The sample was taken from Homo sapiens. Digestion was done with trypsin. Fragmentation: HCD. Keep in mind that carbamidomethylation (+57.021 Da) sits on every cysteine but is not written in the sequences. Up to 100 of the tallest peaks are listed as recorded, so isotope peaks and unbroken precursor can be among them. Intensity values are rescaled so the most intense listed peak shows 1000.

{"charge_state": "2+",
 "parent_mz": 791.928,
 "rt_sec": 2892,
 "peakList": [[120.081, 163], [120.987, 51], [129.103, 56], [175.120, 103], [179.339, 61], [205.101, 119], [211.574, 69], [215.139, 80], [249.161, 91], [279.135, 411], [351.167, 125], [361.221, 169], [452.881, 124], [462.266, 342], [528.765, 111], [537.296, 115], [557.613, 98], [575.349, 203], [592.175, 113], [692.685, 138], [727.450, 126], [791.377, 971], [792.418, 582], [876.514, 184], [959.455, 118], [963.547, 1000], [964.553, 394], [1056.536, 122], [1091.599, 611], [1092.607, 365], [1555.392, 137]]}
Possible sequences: {"LSSGFQSSTLLTSVR": 0.99}
Modifications: none
Matched intensity: 51%
Bond coverage: 7 of 14
From protein: Probable E3 ubiquitin-protein ligase HERC1 (HERC1, Q15751)
Protein's organism: Homo sapiens
Order not shown by the fragments: L1-F5, S8-L10, S13-V14
Fragment ions: 120.081 is F immonium; 175.120 is y(1); 215.139 is int(TL); 361.221 is y(3); 462.266 is y(4); 537.296 is y(10)-H2O 2+; 575.349 is y(5); 876.514 is y(8); 963.547 is y(9); 964.553 is y(9) M+1; 1091.599 is y(10); 1092.607 is y(10) M+1